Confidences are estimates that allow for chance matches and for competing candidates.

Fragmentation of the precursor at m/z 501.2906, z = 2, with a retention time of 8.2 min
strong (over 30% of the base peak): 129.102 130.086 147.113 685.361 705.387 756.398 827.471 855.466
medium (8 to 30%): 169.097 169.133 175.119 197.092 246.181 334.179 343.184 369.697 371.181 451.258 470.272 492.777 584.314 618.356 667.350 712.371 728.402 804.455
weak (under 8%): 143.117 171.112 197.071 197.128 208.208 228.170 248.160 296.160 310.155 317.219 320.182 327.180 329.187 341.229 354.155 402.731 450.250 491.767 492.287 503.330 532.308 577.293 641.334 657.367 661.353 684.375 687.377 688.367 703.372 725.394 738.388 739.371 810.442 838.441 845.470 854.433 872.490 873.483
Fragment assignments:
147.113  y1+
246.181  y2+
317.219  y3+
532.308  y5+
661.353  y6+
845.470  y8+
341.229  b3+
470.272  b4+
584.314  b5+
685.361  b6+
343.184  b6++
756.398  b7+
855.466  b8+
129.102  y1-H2O+
130.086  y1-NH3+
228.170  y2-H2O+
667.350  b6-H2O+
334.179  b6-H2O++
738.388  b7-H2O+
739.371  b7-NH3+
369.697  b7-H2O++
838.441  b8-NH3+
657.367  a6+
728.402  a7+
827.471  a8+
492.287  precursor-H2O++
492.777  precursor-NH3++
143.117  internal AV-CO
171.112  internal AV
Plausible peptides:
  RALENTAVK | 99%
Formula: C42H76N14O14
Monoisotopic mass: 1000.5665 Da
Mass error: +0.1 ppm
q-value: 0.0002
Protein match: Tripeptidyl-peptidase 2 (TPP2, P29144)
Taxon: Homo sapiens
Neutral mass: 1000.567 Da
Order not shown by the fragments: A2-L3
Probably mixed in: TPVSDRVTK (2+), giving y2+ 248.160, y4+ 503.330, y5+ 618.356, y6+ 705.387, y7+ 804.455

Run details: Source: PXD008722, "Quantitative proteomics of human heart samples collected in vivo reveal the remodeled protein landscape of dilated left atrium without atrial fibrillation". Species: Homo sapiens. Deep label-free proteomics of cardiac biopsies taken during mitral valve surgery from patients with mitral valve regurgitation and dilated left atrium but no atrial fibrillation, comparing right atrium, left atrium and left ventricle. These runs cover only right atrial biopsies from three individuals, each pre-fractionated into 12 high-pH fractions. The sample: material: right atrium biopsy; clinical group: mitral valve regurgitation; fraction: 3. Proteolytic enzyme: trypsin. Mass spectrometer Q Exactive, fragmentation HCD.